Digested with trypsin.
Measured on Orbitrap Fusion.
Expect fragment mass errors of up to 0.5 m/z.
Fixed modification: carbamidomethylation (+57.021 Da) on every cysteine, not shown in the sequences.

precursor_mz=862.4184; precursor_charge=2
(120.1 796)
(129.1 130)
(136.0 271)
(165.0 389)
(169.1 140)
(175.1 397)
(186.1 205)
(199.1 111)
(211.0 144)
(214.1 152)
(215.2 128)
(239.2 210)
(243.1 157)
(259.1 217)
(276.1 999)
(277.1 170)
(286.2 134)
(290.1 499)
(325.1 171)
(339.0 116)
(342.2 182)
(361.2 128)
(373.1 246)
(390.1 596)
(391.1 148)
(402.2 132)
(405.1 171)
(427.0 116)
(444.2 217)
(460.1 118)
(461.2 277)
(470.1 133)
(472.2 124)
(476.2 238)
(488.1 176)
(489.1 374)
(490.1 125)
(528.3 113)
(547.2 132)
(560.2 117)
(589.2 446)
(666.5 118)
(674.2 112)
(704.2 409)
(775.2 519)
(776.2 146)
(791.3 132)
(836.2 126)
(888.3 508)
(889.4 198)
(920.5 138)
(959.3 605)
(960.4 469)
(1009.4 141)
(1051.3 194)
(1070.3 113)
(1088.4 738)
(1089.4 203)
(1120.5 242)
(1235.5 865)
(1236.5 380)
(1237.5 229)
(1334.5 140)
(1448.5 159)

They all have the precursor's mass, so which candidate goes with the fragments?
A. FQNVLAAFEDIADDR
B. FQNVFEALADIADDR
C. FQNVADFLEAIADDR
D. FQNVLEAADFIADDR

Select B (FQNVFEALADIADDR).

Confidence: very strong, 99%
Fragment assignments: y1 = 175.1 | b2-NH3 = 259.1 | b2 = 276.1 | y2 = 290.1 | b3-NH3 = 373.1 | b3 = 390.1 | b3 isotope = 391.1 | y3 = 405.1 | a4 = 461.2 | b4-NH3 = 472.2 | y4 = 476.2 | b4 = 489.1 | b4 isotope = 490.1 | y5 = 589.2 | y6 = 704.2 | y7 = 775.2 | y7 isotope = 776.2 | b7 = 836.2 | y8 = 888.3 | y8 isotope = 889.4 | y9 = 959.3 | y9 isotope = 960.4 | y10 = 1088.4 | y10 isotope = 1089.4 | y11 = 1235.5 | y11 isotope = 1236.5 | y12 = 1334.5 | y13 = 1448.5